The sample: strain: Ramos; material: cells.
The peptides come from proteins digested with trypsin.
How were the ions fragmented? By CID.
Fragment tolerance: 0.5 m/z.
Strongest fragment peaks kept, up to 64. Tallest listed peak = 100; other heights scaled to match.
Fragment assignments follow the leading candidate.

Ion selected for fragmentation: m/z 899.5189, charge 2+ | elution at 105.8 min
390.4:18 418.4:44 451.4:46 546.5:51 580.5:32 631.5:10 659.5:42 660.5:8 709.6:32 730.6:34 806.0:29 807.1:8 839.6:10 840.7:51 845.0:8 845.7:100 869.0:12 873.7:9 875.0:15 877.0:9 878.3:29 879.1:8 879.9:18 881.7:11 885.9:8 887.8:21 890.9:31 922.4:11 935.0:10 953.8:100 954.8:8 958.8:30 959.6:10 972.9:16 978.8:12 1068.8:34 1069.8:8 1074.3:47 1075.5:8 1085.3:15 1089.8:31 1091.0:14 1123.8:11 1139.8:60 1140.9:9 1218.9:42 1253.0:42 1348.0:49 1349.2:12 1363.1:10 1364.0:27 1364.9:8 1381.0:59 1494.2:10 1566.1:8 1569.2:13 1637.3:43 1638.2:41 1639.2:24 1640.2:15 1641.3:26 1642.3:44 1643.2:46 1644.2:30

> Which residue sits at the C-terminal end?
Lysine, written K.

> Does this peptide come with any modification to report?
Yes. Present: a TMTpro tag on the N-terminus and a TMTpro tag on K10.

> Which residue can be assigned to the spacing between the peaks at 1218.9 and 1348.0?
With a residue mass of 129.0, glutamate (E) matches the gap of 129.1.

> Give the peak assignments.
- a1, 390.4
- b1, 418.4
- y1, 451.4
- b2, 546.5
- y2, 580.5
- a3, 631.5
- b3, 659.5
- b3 isotope, 660.5
- y3, 709.6
- b4, 730.6
- y4, 840.7
- b5, 845.7
- precursor-H2O++, 890.9
- y5, 953.8
- y5 isotope, 954.8
- b6, 958.8
- b6 isotope, 959.6
- y6, 1068.8
- y6 isotope, 1069.8
- b7, 1089.8
- y7, 1139.8
- y7 isotope, 1140.9
- b8, 1218.9
- y8, 1253.0
- b9, 1348.0
- b9 isotope, 1349.2
- y9-NH3, 1364.0
- y9-NH3 isotope, 1364.9
- y9, 1381.0

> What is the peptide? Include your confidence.
[+304.2071]-IQIADLMEEK[+304.2071] [very high]

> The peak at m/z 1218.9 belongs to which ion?
The peak at m/z 1218.9 is assigned to b8, which represents the first 8 residues (IQIADLME), charge 1+.

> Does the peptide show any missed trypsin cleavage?
There are none.

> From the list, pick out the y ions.
y1, y2, y3, y4, y5, y6, y7, y8 and y9.